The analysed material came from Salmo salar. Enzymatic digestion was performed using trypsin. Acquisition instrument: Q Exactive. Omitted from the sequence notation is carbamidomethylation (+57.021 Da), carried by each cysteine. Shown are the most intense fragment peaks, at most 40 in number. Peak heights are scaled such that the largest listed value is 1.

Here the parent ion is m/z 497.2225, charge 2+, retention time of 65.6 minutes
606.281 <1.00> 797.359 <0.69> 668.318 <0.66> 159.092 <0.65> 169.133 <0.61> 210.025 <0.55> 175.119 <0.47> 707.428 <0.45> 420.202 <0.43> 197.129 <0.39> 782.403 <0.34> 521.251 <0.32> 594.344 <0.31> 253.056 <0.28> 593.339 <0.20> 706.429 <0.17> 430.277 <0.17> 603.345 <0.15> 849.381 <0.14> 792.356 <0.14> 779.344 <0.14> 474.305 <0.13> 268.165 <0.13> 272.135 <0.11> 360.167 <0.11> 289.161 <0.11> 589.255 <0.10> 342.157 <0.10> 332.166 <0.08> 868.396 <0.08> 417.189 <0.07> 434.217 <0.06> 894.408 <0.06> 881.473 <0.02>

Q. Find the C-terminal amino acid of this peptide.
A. Residue: arginine (R).

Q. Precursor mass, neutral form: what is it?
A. 992.430 Da, i.e. (m/z − 1.00728) × 2.

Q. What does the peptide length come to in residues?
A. 8 amino acid residues.

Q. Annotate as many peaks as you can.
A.
y1 +R 175.119
y2 +N 289.161
y3 +M 420.202
y4 +W 606.281
y5 +W 792.356
y6 +G 849.381
y2-17 272.135
y4-17 589.255
Imm-W 159.092

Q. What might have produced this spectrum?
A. {"GSGWWMNR": "high"}

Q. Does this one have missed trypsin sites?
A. No missed sites.

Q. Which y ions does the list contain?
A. y1, y2, y3, y4, y5 and y6.

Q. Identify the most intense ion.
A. The peak at m/z 606.281 is the ion y4, which here means the last 4 residues (WMNR), charge 1+.

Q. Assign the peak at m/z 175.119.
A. That's y1 at m/z 175.119, in other words the last residue (R), charge 1+.